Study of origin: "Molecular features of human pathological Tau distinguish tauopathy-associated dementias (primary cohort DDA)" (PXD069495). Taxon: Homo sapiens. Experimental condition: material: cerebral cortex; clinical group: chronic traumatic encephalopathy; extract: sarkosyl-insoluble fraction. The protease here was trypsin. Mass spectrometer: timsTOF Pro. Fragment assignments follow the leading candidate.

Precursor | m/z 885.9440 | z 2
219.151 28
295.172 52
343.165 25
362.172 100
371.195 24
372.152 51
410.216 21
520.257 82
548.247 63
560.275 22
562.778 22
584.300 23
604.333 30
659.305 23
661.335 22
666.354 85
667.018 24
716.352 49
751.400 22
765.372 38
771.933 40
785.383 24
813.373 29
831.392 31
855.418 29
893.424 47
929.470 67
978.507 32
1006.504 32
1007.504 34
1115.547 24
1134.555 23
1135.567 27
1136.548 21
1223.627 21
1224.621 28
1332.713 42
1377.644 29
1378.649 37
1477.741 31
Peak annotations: 362.17 [b3]; 520.26 [a4]; 548.25 [b4]; 372.15 [int. QEN]; 893.42 [b7]; 765.37 [y6]; 1378.65 [b11 M+1]; 1007.50 [y8-H2O]; 1006.50 [b8]; 978.51 [a8]; 1377.64 [b11]; 1224.62 [y10 M+1]; 219.15 [a2]; 1135.57 [b9 M+1]; 371.20 [int. LQE]; 1134.56 [b9]; 1223.63 [y10]
Best hit: FVDWPTFLQENVLY
Confidence: good
Other contenders: nothing close
Modifications: none; Formula: C87H119N17O23; Calculated monoisotopic mass: 1769.8665 Da; Cleavages seen: 6 of 13; From protein: PHD finger protein 24 (PHF24, Q9UPV7); Position in protein: 370-383; Precursor neutral mass: 1769.873 Da